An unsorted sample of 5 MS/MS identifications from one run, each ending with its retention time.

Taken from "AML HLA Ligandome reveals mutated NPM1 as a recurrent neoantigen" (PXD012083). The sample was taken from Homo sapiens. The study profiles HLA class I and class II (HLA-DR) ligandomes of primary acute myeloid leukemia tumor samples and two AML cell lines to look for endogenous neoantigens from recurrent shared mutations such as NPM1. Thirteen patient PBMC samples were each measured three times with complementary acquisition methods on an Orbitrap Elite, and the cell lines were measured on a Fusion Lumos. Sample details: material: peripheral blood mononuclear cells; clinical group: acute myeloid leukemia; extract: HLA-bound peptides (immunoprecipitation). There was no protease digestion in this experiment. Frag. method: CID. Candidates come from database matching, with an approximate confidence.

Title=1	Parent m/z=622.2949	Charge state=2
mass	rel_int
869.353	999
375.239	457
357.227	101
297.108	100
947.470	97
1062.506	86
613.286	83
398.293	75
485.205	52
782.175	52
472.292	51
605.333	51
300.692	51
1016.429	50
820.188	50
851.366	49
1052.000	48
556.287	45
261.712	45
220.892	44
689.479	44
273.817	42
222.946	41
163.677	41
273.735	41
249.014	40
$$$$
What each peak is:
ion	m/z
y2	297.108
y8	869.353
y9	1016.429
b3	375.239
b4	472.292
b10	1062.506
b3-H2O	357.227
prec-H2O++	613.286
Possible sequences:
1) KVFPGSTTEDY (prob. 99%)
Elution time: 68.7 minutes

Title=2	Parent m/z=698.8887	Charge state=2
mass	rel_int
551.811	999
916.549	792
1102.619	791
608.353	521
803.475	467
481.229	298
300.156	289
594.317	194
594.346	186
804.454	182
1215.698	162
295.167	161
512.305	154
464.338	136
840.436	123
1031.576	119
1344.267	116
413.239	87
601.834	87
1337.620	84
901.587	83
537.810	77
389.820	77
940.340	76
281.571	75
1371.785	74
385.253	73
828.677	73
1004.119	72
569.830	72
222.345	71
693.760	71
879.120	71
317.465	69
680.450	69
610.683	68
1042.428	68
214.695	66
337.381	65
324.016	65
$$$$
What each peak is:
ion	m/z
y2	295.167
y4	481.229
y5	594.317
b8	916.549
b9	1031.576
b10	1102.619
b10++	551.811
b11	1215.698
b11++	608.353
int(IDA)	300.156
int(IDAL)	413.239
Possible sequences:
1) VTDKLFVIDALY (prob. 99%)
Elution time: 141.4 minutes

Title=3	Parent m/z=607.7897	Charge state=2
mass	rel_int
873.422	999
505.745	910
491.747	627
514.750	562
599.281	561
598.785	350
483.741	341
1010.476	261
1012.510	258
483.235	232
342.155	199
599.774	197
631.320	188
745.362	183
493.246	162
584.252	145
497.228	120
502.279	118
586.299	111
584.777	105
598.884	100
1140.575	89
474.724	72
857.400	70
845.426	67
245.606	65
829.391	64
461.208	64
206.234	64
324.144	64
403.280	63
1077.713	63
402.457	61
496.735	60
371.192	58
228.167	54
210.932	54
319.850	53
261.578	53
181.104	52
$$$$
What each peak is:
ion	m/z
y2	342.155
y4	584.252
b4	502.279
b5	631.320
b6	745.362
b7	873.422
b8	1010.476
b8++	505.745
y2-H2O	324.144
b8-H2O++	496.735
b8-NH3++	497.228
a7	845.426
prec-H2O++	598.785
prec-NH3++	599.281
Possible sequences:
1) RTLMENQHW (prob. 99%)
Elution time: 66.3 minutes

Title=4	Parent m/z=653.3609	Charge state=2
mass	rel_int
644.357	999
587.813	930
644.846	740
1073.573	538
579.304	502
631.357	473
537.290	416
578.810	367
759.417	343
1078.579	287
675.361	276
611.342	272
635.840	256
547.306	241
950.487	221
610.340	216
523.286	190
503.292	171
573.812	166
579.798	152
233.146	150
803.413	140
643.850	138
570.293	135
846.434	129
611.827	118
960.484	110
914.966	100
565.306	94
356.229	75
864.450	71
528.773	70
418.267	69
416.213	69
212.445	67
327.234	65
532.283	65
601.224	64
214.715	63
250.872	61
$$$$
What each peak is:
ion	m/z
y2	233.146
y5	547.306
y7	675.361
y8	803.413
y9	950.487
y10	1078.579
b3	356.229
b4	503.292
b5	631.357
b7	759.417
b8	846.434
b9	960.484
b10	1073.573
b10++	537.290
b11++	587.813
b10-NH3++	528.773
b11-H2O++	578.810
b11-NH3++	579.304
prec-H2O++	644.357
prec-NH3++	644.846
int(SNLT)	416.213
Possible sequences:
1) NLKFQGASNLTL (prob. 99%)
Elution time: 112.1 minutes

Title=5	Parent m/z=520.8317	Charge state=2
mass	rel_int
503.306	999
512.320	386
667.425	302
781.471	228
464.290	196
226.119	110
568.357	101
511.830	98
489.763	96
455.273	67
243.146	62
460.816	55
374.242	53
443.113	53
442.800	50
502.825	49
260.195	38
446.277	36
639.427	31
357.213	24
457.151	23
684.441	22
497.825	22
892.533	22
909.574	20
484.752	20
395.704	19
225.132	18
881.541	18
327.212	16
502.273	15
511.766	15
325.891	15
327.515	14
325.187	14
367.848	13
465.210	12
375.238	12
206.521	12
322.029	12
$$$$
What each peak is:
ion	m/z
y2	260.195
y3	374.242
b3	327.212
b4	455.273
b5	568.357
b6	667.425
b7	781.471
b8	909.574
y3-NH3	357.213
b8-NH3	892.533
b8-H2O++	446.277
a6	639.427
prec-H2O++	511.830
prec-NH3++	512.320
int(NK)	243.146
Possible sequences:
1) GRLQLVNKL (prob. 99%)
Elution time: 78.9 minutes